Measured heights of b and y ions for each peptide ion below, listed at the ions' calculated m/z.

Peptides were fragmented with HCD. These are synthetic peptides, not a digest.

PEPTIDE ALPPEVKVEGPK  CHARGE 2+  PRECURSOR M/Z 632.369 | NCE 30
- 1079.609	60 (y10)
- 982.557	100 (y9)
- 885.504	20 (y8)
- 756.461	10 (y7)
- 540.308	999 (y10++)
- 491.782	130 (y9++)
- 301.187	20 (y3)
- 185.128	20 (b2)

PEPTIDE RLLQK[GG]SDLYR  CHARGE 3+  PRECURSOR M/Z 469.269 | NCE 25
- 955.532	10 (b7)
- 895.463	160 (y6)
- 753.473	20 (b5)
- 653.325	999 (y5)
- 568.807	20 (y8++)
- 566.293	609 (y4)
- 534.812	20 (b8++)
- 512.265	30 (y7++)
- 511.335	589 (b4)
- 478.270	100 (b7++)
- 451.266	350 (y3)
- 448.235	190 (y6++)
- 420.756	80 (b6++)
- 383.277	350 (b3)
- 377.240	200 (b5++)
- 338.182	170 (y2)
- 327.166	20 (y5++)
- 270.192	90 (b2)
- 256.171	20 (b4++)
- 175.119	70 (y1)

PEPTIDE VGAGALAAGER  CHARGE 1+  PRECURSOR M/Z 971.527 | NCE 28
- 815.437	170 (y9)
- 797.415	230 (b10)
- 744.400	80 (y8)
- 687.378	70 (y7)
- 668.373	100 (b9)
- 611.351	270 (b8)
- 540.314	330 (b7)
- 503.257	160 (y5)
- 469.277	210 (b6)
- 432.220	150 (y4)
- 361.183	100 (y3)
- 356.193	130 (b5)
- 175.119	999 (y1)

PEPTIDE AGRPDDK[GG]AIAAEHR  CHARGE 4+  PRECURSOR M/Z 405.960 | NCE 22
- 925.449	20 (b8)
- 854.411	40 (b7)
- 767.416	40 (y7)
- 696.379	140 (y6)
- 668.834	20 (y11++)
- 612.274	310 (b6)
- 590.807	110 (b11++)
- 583.295	899 (y5)
- 562.794	60 (y9++)
- 555.289	130 (b10++)
- 519.770	170 (b9++)
- 517.266	999 (y13+++)
- 512.258	599 (y4)
- 505.281	70 (y8++)
- 498.259	420 (y12+++)
- 497.247	689 (b5)
- 463.228	360 (b8++)
- 446.225	140 (y11+++)
- 441.220	360 (y3)
- 427.709	460 (b7++)
- 384.212	829 (y7++)
- 375.532	400 (y9+++)
- 370.528	20 (b10+++)
- 348.693	470 (y6++)
- 337.189	170 (y8+++)
- 312.178	330 (y2)
- 309.154	30 (b8+++)
- 306.640	40 (b6++)
- 292.151	390 (y5++)
- 285.167	190 (b3)
- 256.632	130 (y4++)
- 249.127	10 (b5++)
- 221.114	40 (y3++)
- 175.119	70 (y1)
- 156.593	120 (y2++)
- 129.066	20 (b2)

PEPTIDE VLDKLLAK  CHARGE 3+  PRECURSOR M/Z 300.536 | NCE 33
- 687.440	340 (y6)
- 572.413	250 (y5)
- 444.318	569 (y4)
- 400.766	20 (y7++)
- 344.224	50 (y6++)
- 331.234	719 (y3)
- 328.187	20 (b3)
- 286.710	60 (y5++)
- 218.150	999 (y2)
- 213.160	40 (b2)
- 147.113	959 (y1)

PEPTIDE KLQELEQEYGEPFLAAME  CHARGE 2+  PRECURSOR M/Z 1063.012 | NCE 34
- 1591.764	40 (b13)
- 1347.643	759 (b11)
- 1218.600	160 (b10)
- 1161.579	290 (b9)
- 998.515	380 (b8)
- 888.446	60 (b15++)
- 869.473	230 (b7)
- 852.928	60 (b14++)
- 796.386	140 (b13++)
- 778.380	340 (y7)
- 741.414	280 (b6)
- 722.851	220 (b12++)
- 674.325	180 (b11++)
- 612.372	280 (b5)
- 609.804	90 (b10++)
- 581.293	40 (b9++)
- 534.259	90 (y5)
- 499.287	160 (b4)
- 421.175	180 (y4)
- 370.245	140 (b3)
- 350.138	370 (y3)
- 279.101	999 (y2)
- 242.186	50 (b2)
- 148.060	450 (y1)

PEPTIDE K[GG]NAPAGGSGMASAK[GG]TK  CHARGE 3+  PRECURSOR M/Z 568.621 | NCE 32
- 1108.542	40 (y11)
- 994.499	50 (y9)
- 985.452	120 (b10)
- 907.467	210 (y8)
- 854.411	609 (b9)
- 850.445	180 (y7)
- 797.390	60 (b8)
- 719.405	999 (y6)
- 710.358	190 (b7)
- 674.338	40 (y14++)
- 653.337	70 (b6)
- 648.367	859 (y5)
- 638.819	100 (y13++)
- 596.315	90 (b5)
- 561.336	310 (y4)
- 528.748	40 (b11++)
- 493.230	50 (b10++)
- 490.298	220 (y3)
- 428.225	210 (b3)
- 427.709	100 (b9++)
- 399.199	70 (b8++)
- 360.206	60 (y6++)
- 357.188	40 (b2)
- 355.683	40 (b7++)
- 327.172	30 (b6++)
- 263.143	20 (b4++)
- 248.160	90 (y2)
- 147.113	30 (y1)

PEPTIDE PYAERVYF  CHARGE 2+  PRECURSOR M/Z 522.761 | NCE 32
- 947.462	969 (y7)
- 879.436	40 (b7)
- 784.399	999 (y6)
- 716.373	60 (b6)
- 713.362	130 (y5)
- 617.304	50 (b5)
- 584.319	60 (y4)
- 440.222	30 (b7++)
- 358.690	40 (b6++)
- 357.184	30 (y5++)
- 332.160	20 (b3)
- 329.150	30 (y2)
- 309.156	60 (b5++)
- 261.123	130 (b2)
- 166.086	70 (y1)

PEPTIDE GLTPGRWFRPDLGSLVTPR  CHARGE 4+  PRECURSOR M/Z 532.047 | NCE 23
- 876.981	58 (b16++)
- 827.447	845 (b15++)
- 770.905	903 (b14++)
- 727.389	211 (b13++)
- 698.878	38 (b12++)
- 672.404	38 (y6)
- 652.359	845 (y17+++)
- 642.336	96 (b11++)
- 618.676	749 (y16+++)
- 585.372	115 (y5)
- 527.798	999 (y10++)
- 485.261	38 (b13+++)
- 472.288	960 (y4)
- 373.219	845 (y3)
- 293.190	77 (y5++)
- 272.172	230 (y2)
- 236.648	115 (y4++)
- 187.113	58 (y3++)
- 175.119	38 (y1)
- 171.113	173 (b2)

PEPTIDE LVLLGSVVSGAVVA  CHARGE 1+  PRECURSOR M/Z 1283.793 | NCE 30
- 996.609	587 (b11)
- 925.572	254 (b10)
- 868.550	317 (b9)
- 781.518	476 (b8)
- 682.450	999 (b7)
- 583.381	745 (b6)
- 496.349	349 (b5)
- 439.328	428 (b4)
- 326.244	967 (b3)
- 213.160	587 (b2)

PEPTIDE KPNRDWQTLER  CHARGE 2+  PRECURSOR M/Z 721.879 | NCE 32
- 1268.638	621 (b10)
- 1139.596	81 (b9)
- 947.458	297 (y7)
- 925.464	81 (b7)
- 832.431	783 (y6)
- 657.831	297 (y10++)
- 646.352	81 (y5)
- 634.823	189 (b10++)
- 611.326	594 (b5)
- 609.305	81 (y9++)
- 570.301	108 (b9++)
- 552.283	108 (y8++)
- 518.293	81 (y4)
- 513.759	135 (b8++)
- 496.299	162 (b4)
- 417.246	81 (y3)
- 226.155	108 (b2)
- 175.119	999 (y1)

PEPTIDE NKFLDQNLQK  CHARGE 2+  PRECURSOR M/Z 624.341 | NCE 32
- 1133.631	30 (y9)
- 1101.569	50 (b9)
- 1005.536	480 (y8)
- 973.510	110 (b8)
- 860.426	170 (b7)
- 858.468	999 (y7)
- 746.383	200 (b6)
- 745.384	500 (y6)
- 630.357	230 (y5)
- 618.325	90 (b5)
- 567.319	200 (y9++)
- 503.298	270 (b4)
- 502.298	120 (y4)
- 487.259	30 (b8++)
- 430.717	30 (b7++)
- 390.214	200 (b3)
- 388.255	120 (y3)
- 275.171	180 (y2)
- 147.113	190 (y1)

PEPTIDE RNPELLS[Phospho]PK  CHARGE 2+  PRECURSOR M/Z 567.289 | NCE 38
- 723.415	380 (b6)
- 610.331	999 (b5)
- 497.247	849 (b4)
- 411.164	20 (y3)
- 368.204	20 (b3)
- 271.151	260 (b2)
- 249.127	40 (b4++)
- 244.166	689 (y2)
- 147.113	180 (y1)